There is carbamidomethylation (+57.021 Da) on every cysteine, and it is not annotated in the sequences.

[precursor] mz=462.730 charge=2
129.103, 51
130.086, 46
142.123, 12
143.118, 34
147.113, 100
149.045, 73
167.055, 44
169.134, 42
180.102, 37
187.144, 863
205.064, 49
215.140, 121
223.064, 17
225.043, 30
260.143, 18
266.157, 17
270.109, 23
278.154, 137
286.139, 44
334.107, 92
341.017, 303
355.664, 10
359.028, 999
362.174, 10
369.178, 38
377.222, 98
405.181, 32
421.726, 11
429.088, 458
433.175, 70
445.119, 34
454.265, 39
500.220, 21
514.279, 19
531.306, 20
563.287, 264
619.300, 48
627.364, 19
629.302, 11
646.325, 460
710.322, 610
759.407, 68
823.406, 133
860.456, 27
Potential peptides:
* TLM(ox)GEVMK: 0.99
Mods: oxidation on M3
Chemical formula: C38H69N9O13S2
Calculated mass: 923.4456 Da
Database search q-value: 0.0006
Measured neutral mass: 923.445 Da
Residues whose order the peaks leave open: G4-E5
Peak identities: y1 147.113 | y2 278.154 | y3 377.222 | y5 563.287 | y6 710.322 | y6^2 355.664 | y7 823.406 | b2 215.140 | b3 362.174 | y1-H2O 129.103 | y1-NH3 130.086 | y2-H2O 260.143 | y6-CH4SO 646.325 | y7-CH4SO 759.407 | b6-H2O 629.302 | a2 187.144 | int M(ox)G 205.064 | int GEV 286.139 | int M(ox)GE 334.107 | int M(ox)GEV 433.175

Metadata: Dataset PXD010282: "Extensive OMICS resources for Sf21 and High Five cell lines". Species in the dataset: Spodoptera frugiperda and Trichoplusia ni. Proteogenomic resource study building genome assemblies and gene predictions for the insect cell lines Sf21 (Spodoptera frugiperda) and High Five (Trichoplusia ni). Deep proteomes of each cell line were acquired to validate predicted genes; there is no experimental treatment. Sample details: strain: High Five; material: cells; extract: tryptic peptides, high pH reversed-phase prefractionated; method: MaxQuant Andromeda peak list, HCD FTMS. For digestion, trypsin was used. Fragment peaks have been charge-reduced to 1+ wherever their charge could be determined.